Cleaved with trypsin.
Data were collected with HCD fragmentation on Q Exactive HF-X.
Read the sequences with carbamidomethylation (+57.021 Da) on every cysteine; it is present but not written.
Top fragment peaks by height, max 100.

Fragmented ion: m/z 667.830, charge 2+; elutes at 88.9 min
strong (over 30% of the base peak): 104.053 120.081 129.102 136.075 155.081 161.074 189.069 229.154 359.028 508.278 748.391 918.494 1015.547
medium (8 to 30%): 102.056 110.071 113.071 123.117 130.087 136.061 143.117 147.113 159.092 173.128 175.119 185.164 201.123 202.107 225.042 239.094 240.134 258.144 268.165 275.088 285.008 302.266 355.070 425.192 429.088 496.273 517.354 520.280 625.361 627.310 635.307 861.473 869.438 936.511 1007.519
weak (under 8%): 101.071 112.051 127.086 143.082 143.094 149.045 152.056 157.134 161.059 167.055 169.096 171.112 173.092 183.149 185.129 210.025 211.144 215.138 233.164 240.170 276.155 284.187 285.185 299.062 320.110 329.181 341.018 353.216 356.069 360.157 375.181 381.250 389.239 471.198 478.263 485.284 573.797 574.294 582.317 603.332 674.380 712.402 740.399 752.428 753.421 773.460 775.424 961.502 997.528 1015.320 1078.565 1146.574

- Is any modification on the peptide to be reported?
  Yes, it has deamidation on N8.

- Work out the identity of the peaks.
  508.278: y9++, 104.053: immonium M, 1015.547: y9, 189.069: b2, 918.494: y8, 161.074: a2, 748.391: y6, 129.102: y1-H2O, 147.113: y1, 268.165: internal PGI, 520.280: y4, 635.307: y5, 258.144: y2-H2O, 130.087: y1-NH3, 496.273: internal PGILN[Deamidated], 861.473: y7, 102.056: immonium E, 381.250: internal PGIL, 276.155: y2, 574.294: y10++ isotope, 320.110: b3, 360.157: internal LN[Deamidated]M, 573.797: y10++, 389.239: y3

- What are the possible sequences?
  GMMPGILN[Deamidated]MLEK (99%)